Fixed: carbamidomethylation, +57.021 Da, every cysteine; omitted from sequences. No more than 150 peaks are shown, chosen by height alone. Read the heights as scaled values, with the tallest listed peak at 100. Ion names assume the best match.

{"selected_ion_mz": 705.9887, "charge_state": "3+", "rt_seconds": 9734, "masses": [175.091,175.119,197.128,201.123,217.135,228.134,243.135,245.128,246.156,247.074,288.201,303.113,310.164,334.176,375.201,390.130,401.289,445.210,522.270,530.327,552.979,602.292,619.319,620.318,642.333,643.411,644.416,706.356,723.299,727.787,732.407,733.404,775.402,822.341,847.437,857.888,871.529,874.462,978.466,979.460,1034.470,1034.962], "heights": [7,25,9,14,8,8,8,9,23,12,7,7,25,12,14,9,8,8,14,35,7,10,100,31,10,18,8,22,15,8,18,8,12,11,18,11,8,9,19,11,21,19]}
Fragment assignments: 175.119 y1; 217.135 int. PF-CO; 243.135 int. EL; 245.128 int. PF; 246.156 y2; 247.074 int. MD; 303.113 int. CAA; 310.164 y5^2; 334.176 b3; 375.201 y3; 390.130 int. MEE; 445.210 int. PFEA; 522.270 y4; 602.292 y5-NH3; 619.319 y5; 620.318 y5 isotope; 723.299 b6; 732.407 y6; 733.404 y6 isotope; 847.437 y7; 978.466 y8
Suggested sequence: YGLMEELCAAMDIPFEAR
Match probability: 99%
Other possibilities: nothing close
Modified residues: only the fixed ones; Chemical formula: C92H142N22O29S3; Precursor error: -1.5 ppm; Matched intensity: 60%; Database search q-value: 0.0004; Protein: D-amino-acid transaminase, aminotransferase class IV ( D-alanine transaminase) (dat, Q1LL48); Location: 209-226; Taxon: Cupriavidus metallidurans; Order taken from the database: Y1-L3, M4-E6, L7-A10

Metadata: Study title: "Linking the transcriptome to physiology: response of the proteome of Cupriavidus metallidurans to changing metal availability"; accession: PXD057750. The sample derives from Cupriavidus metallidurans CH34. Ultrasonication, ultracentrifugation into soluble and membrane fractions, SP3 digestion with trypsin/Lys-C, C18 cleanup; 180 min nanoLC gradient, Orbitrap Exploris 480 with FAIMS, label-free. Recorded for this sample: medium: Tris-buffered mineral salt medium with sodium gluconate. Digestion enzyme: trypsin. MS/MS on Orbitrap Exploris 480, fragmentation by HCD.